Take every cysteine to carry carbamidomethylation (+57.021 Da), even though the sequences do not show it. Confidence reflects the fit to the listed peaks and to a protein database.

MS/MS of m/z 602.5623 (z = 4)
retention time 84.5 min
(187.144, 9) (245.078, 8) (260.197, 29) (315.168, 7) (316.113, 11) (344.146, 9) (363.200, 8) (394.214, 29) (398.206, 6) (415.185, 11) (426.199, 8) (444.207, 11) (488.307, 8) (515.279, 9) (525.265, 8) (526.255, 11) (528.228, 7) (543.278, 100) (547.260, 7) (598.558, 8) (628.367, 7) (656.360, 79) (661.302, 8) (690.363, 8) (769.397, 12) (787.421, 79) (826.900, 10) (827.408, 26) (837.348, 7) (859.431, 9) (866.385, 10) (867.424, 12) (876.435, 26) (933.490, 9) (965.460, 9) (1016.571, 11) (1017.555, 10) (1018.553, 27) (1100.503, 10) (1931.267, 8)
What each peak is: 260.197 [y2], 488.307 [y4], 690.363 [y6], 787.421 [y7], 394.214 [y7^2+], 1016.571 [y9], 769.397 [y13^2+], 826.900 [y14^2+], 876.435 [y15^2+], 315.168 [b3], 444.207 [b4], 543.278 [b5], 656.360 [b6], 1100.503 [b10], 859.431 [b15^2+], 867.424 [y15-H2O^2+], 426.199 [b4-H2O], 525.265 [b5-H2O], 526.255 [b5-NH3], 515.279 [a5], 628.367 [a6], 245.078 [internal DE], 316.113 [internal ADE], 344.146 [internal DEV], 528.228 [internal PSDEV]
Hits:
* KADEVIVDDDKYTKPSDEVLK 0.99
Mods: none
Monoisotopic mass: 2406.2166 Da
Mass error: +1.4 ppm
Explained intensity: 76%
Cleavages seen: 12 of 20
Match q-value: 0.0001
Protein's organism: Helicobacter pylori
Observed mass: 2406.220 Da
Order not shown by the fragments: K1-D3, K11-Y12, T13-K14, S16-D17, E18-V19, L20-K21

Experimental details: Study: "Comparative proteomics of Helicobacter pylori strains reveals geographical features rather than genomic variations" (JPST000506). Sample details: organism: Helicobacter pylori. Proteolysis: trypsin.